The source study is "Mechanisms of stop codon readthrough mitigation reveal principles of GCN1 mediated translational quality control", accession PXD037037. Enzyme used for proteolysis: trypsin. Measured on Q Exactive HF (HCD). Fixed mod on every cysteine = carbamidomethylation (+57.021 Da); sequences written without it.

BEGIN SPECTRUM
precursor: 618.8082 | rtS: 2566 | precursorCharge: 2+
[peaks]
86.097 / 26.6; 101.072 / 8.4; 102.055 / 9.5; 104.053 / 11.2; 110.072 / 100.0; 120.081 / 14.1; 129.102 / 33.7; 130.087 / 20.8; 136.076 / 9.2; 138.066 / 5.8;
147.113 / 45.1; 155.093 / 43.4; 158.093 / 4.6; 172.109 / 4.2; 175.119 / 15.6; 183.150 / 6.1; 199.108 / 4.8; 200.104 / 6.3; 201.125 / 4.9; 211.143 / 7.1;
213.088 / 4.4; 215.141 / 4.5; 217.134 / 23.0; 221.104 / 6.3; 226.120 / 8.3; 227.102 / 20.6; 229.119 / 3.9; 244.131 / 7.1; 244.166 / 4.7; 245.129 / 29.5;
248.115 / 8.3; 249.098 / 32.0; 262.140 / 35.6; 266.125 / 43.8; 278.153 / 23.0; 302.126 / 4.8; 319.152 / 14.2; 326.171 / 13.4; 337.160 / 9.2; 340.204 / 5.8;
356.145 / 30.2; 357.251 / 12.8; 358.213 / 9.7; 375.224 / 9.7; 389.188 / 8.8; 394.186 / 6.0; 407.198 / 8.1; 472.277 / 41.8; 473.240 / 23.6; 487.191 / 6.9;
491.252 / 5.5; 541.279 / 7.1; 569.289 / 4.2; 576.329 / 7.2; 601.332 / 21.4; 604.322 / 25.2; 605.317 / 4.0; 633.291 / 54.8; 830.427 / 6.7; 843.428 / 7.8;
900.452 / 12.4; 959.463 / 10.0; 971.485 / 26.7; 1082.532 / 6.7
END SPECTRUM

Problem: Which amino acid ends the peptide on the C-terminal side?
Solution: K, lysine.

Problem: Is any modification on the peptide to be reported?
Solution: No, nothing to report.

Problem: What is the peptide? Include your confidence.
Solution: HQAGPLPEEMK
Assignment confidence: 99%
Also possible: none in contention

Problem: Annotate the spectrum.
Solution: imm. H at 110.07; y5 at 633.29; y1 at 147.11; b2 at 266.13; y1-H2O at 129.10; b2-NH3 at 249.10; internal PEE at 356.15; y9 at 971.49; imm. L/I at 86.10; b6 at 604.32; y2 at 278.15; y1-NH3 at 130.09; internal PE at 227.10; b3-H2O at 319.15; y8 at 900.45; imm. M at 104.05; b9 at 959.46; imm. E at 102.06; b3 at 337.16; y3-H2O at 389.19; imm. Q at 101.07; b2-H2O at 248.12; internal AGP at 226.12; y3 at 407.20; y7 at 843.43; a6 at 576.33; y10-H2O++ at 541.28; internal PL at 211.14; y10-NH3 at 1082.53; b8 at 830.43; internal QA at 200.10; internal PL-CO at 183.15; b4 at 394.19; internal PE-CO at 199.11; internal QA-CO at 172.11

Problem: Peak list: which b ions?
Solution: b2, b3, b4, b6, b8 and b9.

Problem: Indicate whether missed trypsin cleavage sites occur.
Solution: No.

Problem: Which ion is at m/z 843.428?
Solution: At m/z 843.428 the ion is y7, which denotes the last 7 residues (PLPEEMK), charge 1+.

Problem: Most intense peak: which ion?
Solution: Identity of m/z 110.072: imm. H - the immonium ion of histidine.